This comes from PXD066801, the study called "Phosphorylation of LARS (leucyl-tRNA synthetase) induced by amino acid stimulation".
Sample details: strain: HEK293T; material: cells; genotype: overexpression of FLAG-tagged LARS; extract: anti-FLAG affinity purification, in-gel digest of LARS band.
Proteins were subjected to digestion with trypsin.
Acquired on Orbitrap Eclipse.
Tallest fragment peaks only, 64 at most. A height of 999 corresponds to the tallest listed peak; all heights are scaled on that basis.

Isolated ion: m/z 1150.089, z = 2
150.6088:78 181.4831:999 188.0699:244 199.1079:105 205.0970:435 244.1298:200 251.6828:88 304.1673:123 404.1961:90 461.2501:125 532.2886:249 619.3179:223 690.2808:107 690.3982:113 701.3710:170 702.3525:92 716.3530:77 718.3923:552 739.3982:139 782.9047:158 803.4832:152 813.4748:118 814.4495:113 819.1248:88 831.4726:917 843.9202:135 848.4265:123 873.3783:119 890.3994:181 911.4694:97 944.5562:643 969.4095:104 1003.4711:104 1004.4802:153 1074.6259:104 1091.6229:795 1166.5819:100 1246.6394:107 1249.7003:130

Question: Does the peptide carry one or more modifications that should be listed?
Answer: None.

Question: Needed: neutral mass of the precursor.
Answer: 2298.163 Da = 2 × (m/z − 1.00728).

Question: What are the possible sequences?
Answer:
  KNAFASVILFGTNNSSSISGVW (prob. 0.99)

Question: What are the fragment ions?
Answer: y1 205.0970 | internal SGV 244.1298 | y2 304.1673 | internal NAFA 404.1961 | b4 461.2501 | b5 532.2886 | b6 619.3179 | a7 690.3982 | b7-NH3 701.3710 | b7 718.3923 | b14²⁺ 739.3982 | b15²⁺ 782.9047 | a8 803.4832 | b8-H2O 813.4748 | b8-NH3 814.4495 | b8 831.4726 | b9 944.5562 | b10 1091.6229 | b12 1249.7003

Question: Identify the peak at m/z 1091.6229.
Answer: m/z 1091.6229 is assigned as b10, that is, the first 10 residues (KNAFASVILF), charge 1+.

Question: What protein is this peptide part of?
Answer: Elongation factor 1-gamma (EEF1G, P26641), residues 354 to 375.